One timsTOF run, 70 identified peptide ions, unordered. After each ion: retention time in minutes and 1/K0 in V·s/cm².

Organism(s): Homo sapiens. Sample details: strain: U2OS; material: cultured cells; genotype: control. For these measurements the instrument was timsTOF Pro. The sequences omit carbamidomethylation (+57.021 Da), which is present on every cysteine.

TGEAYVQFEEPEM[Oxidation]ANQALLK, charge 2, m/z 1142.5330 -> 1/K0 1.252, RT 22.7 min
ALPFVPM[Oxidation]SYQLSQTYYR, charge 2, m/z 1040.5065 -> 1/K0 1.213, RT 27.1 min
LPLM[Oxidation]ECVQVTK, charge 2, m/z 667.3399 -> 1/K0 0.967, RT 16.1 min
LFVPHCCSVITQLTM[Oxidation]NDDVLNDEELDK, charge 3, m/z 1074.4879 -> 1/K0 1.082, RT 28.3 min
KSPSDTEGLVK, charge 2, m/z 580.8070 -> 1/K0 0.922, RT 5.4 min
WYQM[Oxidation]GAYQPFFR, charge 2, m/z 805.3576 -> 1/K0 1.046, RT 23.3 min
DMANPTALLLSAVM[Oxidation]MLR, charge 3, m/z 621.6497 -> 1/K0 0.958, RT 44.8 min
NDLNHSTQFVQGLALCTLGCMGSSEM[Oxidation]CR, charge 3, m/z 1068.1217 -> 1/K0 1.090, RT 29.0 min
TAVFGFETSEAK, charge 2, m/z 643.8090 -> 1/K0 0.958, RT 18.5 min
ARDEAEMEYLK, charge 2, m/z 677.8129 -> 1/K0 0.983, RT 11.2 min
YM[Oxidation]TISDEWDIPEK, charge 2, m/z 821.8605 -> 1/K0 1.058, RT 20.7 min
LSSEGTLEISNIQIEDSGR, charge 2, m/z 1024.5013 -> 1/K0 1.197, RT 21.9 min
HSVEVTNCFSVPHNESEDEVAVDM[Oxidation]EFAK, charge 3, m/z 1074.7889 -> 1/K0 1.053, RT 20.5 min
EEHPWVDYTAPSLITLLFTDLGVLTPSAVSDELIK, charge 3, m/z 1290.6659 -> 1/K0 1.205, RT 47.0 min
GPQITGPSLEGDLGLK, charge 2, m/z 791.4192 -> 1/K0 1.055, RT 22.9 min
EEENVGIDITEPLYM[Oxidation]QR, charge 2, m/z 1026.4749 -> 1/K0 1.179, RT 23.1 min
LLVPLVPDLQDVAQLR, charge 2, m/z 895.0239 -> 1/K0 1.134, RT 35.9 min
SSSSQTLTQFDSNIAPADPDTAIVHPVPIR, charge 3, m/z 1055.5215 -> 1/K0 1.106, RT 25.5 min
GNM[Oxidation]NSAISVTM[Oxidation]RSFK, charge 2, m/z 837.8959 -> 1/K0 1.054, RT 18.6 min
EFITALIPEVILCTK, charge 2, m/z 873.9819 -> 1/K0 1.126, RT 37.9 min
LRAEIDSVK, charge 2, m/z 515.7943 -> 1/K0 0.907, RT 8.0 min
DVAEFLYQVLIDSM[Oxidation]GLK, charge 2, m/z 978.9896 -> 1/K0 1.145, RT 44.9 min
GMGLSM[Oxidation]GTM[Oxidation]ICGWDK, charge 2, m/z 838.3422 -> 1/K0 1.076, RT 19.3 min
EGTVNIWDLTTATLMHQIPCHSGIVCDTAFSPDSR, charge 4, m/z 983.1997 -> 1/K0 1.099, RT 35.8 min
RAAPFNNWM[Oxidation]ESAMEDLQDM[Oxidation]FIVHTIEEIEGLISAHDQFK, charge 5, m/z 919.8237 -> 1/K0 1.080, RT 46.9 min
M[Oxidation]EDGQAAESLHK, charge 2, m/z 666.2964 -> 1/K0 0.947, RT 3.1 min
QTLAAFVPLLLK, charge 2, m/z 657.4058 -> 1/K0 0.988, RT 34.5 min
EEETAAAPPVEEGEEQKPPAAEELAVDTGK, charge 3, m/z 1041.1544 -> 1/K0 1.073, RT 18.3 min
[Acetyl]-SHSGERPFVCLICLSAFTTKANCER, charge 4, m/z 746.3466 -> 1/K0 0.883, RT 24.8 min
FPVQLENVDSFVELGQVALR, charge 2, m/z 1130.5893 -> 1/K0 1.260, RT 37.2 min
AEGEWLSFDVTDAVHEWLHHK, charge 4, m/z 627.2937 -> 1/K0 0.881, RT 33.3 min
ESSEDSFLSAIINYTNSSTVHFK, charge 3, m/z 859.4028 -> 1/K0 1.050, RT 35.1 min
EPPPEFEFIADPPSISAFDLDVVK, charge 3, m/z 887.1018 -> 1/K0 1.114, RT 37.8 min
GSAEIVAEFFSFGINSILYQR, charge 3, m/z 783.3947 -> 1/K0 0.988, RT 45.2 min
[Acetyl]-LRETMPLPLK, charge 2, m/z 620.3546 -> 1/K0 0.947, RT 24.4 min
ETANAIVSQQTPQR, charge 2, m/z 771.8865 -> 1/K0 1.026, RT 9.9 min
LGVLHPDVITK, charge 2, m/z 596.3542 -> 1/K0 0.936, RT 15.9 min
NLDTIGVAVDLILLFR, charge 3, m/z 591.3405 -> 1/K0 0.928, RT 47.0 min
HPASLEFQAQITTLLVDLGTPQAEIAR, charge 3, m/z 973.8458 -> 1/K0 1.066, RT 38.9 min
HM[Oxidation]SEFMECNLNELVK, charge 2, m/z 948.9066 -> 1/K0 1.136, RT 20.9 min
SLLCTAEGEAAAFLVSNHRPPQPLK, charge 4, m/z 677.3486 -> 1/K0 0.922, RT 29.6 min
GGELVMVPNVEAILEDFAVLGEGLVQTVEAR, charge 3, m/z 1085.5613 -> 1/K0 1.255, RT 47.2 min
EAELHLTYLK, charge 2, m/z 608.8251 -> 1/K0 0.928, RT 17.3 min
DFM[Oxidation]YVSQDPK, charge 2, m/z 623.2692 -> 1/K0 0.953, RT 12.1 min
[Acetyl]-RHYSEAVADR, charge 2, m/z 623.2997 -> 1/K0 0.919, RT 8.6 min
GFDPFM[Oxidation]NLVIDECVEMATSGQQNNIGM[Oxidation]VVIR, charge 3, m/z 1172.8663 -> 1/K0 1.145, RT 36.8 min
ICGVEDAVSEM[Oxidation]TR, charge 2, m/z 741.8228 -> 1/K0 0.992, RT 12.9 min
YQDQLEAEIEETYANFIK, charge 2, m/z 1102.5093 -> 1/K0 1.231, RT 36.0 min
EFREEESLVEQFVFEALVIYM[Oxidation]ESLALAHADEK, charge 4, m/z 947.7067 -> 1/K0 1.115, RT 47.0 min
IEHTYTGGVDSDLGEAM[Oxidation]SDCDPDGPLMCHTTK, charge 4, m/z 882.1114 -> 1/K0 0.990, RT 18.2 min
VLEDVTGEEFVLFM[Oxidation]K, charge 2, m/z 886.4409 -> 1/K0 1.175, RT 28.0 min
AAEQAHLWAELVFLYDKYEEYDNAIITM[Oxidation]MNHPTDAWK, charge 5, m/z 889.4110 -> 1/K0 1.020, RT 40.7 min
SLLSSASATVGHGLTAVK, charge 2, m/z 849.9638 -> 1/K0 1.201, RT 21.7 min
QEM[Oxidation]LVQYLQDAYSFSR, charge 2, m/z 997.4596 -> 1/K0 1.192, RT 29.7 min
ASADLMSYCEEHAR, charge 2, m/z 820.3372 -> 1/K0 1.078, RT 12.6 min
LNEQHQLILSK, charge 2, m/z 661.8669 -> 1/K0 0.981, RT 11.1 min
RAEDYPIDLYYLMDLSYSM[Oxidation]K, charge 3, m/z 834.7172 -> 1/K0 1.064, RT 33.7 min
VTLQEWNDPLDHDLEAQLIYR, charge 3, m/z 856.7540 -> 1/K0 1.072, RT 22.5 min
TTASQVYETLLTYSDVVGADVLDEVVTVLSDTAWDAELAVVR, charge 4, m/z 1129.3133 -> 1/K0 1.153, RT 47.4 min
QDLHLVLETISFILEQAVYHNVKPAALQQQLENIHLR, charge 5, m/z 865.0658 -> 1/K0 1.099, RT 46.9 min
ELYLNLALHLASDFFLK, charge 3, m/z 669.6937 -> 1/K0 0.938, RT 43.5 min
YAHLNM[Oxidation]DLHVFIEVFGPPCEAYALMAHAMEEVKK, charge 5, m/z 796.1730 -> 1/K0 1.018, RT 38.3 min
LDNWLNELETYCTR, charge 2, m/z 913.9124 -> 1/K0 1.120, RT 28.8 min
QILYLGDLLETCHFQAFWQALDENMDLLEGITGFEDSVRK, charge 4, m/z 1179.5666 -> 1/K0 1.178, RT 46.9 min
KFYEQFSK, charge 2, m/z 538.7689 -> 1/K0 0.867, RT 9.6 min
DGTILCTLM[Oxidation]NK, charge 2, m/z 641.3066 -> 1/K0 0.943, RT 18.0 min
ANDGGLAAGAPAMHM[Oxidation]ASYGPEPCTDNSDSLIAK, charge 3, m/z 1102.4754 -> 1/K0 1.100, RT 19.9 min
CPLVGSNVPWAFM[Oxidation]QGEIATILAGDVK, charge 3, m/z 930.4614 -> 1/K0 1.134, RT 37.7 min
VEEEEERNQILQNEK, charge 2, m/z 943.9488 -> 1/K0 1.144, RT 9.6 min
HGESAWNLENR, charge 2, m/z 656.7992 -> 1/K0 0.944, RT 10.3 min